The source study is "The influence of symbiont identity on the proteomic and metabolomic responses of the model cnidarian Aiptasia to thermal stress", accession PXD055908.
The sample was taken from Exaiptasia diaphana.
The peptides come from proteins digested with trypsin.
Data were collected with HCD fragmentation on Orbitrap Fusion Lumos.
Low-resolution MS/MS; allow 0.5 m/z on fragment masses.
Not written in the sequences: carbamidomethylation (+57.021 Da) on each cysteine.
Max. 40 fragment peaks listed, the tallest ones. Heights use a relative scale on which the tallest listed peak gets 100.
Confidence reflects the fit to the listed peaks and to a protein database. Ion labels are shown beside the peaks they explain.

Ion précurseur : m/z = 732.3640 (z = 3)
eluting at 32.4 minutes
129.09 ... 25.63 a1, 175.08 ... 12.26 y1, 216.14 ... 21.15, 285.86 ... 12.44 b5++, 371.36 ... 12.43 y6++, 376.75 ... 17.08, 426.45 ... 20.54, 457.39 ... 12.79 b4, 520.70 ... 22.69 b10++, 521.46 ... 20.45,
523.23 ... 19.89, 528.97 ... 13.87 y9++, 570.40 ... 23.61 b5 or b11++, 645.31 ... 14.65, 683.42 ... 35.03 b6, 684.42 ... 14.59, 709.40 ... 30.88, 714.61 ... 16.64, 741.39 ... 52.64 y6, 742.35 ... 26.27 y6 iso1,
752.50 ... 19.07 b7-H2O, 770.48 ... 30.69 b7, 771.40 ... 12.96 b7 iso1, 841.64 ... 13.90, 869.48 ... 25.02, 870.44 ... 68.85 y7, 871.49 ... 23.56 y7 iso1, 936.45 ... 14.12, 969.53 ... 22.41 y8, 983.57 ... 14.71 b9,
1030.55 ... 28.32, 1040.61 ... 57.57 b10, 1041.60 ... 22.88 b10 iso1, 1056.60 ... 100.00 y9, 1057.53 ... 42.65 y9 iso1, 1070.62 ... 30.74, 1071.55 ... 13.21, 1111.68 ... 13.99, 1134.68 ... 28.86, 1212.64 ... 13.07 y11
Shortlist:
* RGDQLLSVNGVSVEGENHER (99%)
Modified residues: none
Formula: C89H147N31O34
Calculated mass: 2194.0727 Da
Mass error: -1.1 ppm
Explained intensity: 66%
Backbone bonds with an ion: 11 of 19
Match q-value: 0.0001
Source protein: Protein lin-7 homolog (A0A913Y0U6)
Location: 137-156